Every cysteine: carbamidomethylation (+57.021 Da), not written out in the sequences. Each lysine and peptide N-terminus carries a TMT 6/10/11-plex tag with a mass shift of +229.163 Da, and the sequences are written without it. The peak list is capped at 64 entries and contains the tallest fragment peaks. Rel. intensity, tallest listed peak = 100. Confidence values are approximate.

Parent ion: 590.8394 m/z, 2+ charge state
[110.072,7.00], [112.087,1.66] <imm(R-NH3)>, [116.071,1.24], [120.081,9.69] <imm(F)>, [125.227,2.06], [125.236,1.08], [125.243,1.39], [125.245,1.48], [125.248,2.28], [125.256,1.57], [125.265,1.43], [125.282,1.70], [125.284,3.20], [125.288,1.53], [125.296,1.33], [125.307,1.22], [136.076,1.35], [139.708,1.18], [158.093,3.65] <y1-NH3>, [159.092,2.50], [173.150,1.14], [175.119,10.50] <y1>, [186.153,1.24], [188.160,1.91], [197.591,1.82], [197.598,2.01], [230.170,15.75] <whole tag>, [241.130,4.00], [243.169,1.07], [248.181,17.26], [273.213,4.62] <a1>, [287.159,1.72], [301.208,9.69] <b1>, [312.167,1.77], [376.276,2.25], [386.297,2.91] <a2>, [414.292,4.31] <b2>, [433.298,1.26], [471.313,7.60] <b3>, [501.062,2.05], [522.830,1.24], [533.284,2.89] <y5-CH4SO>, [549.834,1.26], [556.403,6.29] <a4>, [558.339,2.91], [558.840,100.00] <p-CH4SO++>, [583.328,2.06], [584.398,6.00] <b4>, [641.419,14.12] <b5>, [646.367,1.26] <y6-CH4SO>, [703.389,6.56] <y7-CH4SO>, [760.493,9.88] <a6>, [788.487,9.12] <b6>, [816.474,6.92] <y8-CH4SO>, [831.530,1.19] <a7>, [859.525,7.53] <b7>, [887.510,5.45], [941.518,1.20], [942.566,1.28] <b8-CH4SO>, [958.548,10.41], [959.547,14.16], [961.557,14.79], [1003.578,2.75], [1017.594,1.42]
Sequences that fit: {"ALGIGFAM(+15.99)R": 0.99}
Calculated mass: 1179.6637 Da | Precursor error: +0.5 ppm | Cleavages seen: 8 of 8 | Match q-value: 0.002 | From protein: Fatty acid binding protein 3, muscle and heart (FABP3, A0A8C5F6V2) | Position in protein: 93-101 | Taxon: Gadus morhua | Observed mass: 1179.664 Da

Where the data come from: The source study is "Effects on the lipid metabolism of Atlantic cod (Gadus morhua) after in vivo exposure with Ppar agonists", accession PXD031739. The sample originates from Gadus morhua. The sample: material: liver. Enzyme used for proteolysis: trypsin. Instrument and fragmentation method: Q Exactive, HCD.